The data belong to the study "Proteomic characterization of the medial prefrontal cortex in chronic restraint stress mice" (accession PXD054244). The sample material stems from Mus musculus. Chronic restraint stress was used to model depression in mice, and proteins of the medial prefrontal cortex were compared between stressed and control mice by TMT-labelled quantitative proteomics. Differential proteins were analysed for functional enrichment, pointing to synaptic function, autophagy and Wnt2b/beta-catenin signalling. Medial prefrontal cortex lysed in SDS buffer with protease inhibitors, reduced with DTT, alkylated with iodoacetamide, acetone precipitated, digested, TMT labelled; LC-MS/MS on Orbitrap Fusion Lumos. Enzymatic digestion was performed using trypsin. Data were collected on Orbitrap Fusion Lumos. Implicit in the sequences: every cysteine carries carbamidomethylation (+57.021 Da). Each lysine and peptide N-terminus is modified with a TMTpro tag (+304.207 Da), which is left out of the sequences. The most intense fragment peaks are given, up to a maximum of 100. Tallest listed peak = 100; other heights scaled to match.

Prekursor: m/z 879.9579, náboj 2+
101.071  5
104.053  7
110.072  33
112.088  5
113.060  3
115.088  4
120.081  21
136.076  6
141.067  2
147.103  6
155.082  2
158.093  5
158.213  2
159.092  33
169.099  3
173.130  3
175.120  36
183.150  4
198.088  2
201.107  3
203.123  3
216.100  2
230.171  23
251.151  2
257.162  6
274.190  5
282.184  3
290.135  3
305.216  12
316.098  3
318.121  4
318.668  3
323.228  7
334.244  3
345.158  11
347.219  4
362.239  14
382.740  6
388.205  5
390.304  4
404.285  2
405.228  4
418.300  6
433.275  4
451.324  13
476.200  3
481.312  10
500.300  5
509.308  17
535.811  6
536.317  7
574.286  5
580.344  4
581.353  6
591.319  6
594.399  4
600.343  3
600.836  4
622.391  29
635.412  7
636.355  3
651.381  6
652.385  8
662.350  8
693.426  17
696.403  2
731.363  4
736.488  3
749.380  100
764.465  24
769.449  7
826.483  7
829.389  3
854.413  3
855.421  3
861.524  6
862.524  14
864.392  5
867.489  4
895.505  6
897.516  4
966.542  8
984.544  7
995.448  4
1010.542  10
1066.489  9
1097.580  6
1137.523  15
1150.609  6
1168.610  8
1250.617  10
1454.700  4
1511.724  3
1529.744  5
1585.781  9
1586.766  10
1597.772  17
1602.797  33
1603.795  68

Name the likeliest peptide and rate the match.
GFLAAMDSAWMVR
Estimated probability: 99%

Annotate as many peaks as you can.
749.380 y6
175.120 y1
159.092 Imm-W
622.391 b3
764.465 b5
120.081 Imm-F
693.426 b4
509.308 b2
1137.523 y10
362.239 b1
305.216 whole tag
345.158 internal-SAW
481.312 a2
1250.617 y11
1010.542 b7
1066.489 y9
662.350 y5
1168.610 b9
104.053 Imm-M
895.505 b6
591.319 y4
1097.580 b8
1150.609 b9-H2O
257.162 y2-NH3
574.286 y4-NH3
388.205 y3-NH3
158.093 y1-NH3
864.392 y7
112.088 Imm-R-NH3
274.190 y2
995.448 y8
731.363 y6-H2O
594.399 a3
405.228 y3
334.244 a1
476.200 internal-SAWM

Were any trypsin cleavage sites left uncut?
None present.

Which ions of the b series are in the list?
b1, b2, b3, b4, b5, b6, b7, b8 and b9.

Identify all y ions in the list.
y1, y2, y3, y4, y5, y6, y7, y8, y9, y10 and y11.